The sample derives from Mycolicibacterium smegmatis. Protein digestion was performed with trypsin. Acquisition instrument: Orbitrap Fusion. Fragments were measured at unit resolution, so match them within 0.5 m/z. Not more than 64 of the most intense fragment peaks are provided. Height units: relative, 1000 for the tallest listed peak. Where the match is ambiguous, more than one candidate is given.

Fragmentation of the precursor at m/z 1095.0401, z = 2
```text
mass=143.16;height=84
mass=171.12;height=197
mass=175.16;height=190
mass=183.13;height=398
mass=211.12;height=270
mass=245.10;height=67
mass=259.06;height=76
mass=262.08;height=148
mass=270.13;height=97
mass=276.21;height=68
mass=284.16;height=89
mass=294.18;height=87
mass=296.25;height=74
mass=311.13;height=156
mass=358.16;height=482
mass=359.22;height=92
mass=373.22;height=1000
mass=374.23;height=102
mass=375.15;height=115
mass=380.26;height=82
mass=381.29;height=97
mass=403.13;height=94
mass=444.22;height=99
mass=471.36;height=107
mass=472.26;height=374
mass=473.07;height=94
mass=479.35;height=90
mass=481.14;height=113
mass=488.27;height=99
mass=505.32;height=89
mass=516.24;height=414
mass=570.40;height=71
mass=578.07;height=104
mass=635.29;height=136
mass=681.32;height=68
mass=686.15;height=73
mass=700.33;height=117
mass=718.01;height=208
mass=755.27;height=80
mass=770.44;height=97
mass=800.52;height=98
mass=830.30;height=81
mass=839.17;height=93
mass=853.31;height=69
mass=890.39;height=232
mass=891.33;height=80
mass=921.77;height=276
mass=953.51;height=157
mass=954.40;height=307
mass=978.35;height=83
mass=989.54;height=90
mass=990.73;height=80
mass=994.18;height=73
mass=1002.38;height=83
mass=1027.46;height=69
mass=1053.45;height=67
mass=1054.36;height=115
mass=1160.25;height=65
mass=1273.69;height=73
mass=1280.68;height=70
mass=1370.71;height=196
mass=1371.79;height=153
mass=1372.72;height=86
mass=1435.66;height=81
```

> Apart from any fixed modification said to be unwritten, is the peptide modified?
Yes. Modification(s): oxidation on M6 and oxidation on M15.

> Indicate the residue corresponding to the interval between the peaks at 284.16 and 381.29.
The gap is 97.13, which matches proline (P), residue mass 97.05.

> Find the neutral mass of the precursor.
The calculation (m/z − 1.00728) × 2 returns 2188.066 Da.

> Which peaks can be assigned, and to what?
143.16 (a2+); 171.12 (b2+); 175.16 (y1+); 259.06 (y2-NH3+); 276.21 (y2+); 284.16 (b3+); 373.22 (y3+); 374.23 (y3+ iso1); 381.29 (b4+); 488.27 (y4+); 635.29 (y5+); 718.01 (y14++); 755.27 (b7+); 953.51 (y18++); 954.40 (y8+); 1053.45 (y9+); 1280.68 (y12+)

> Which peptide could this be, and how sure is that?
AVLPIM(+15.99)NPGGGIVGM(+15.99)DFDPTR
How sure: firm

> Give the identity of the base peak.
The identity of the m/z 373.22 peak is y3+: the last 3 residues (PTR), charge 1+.

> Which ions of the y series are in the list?
y1, y2, y3, y4, y5, y8, y9, y12, y14 and y18.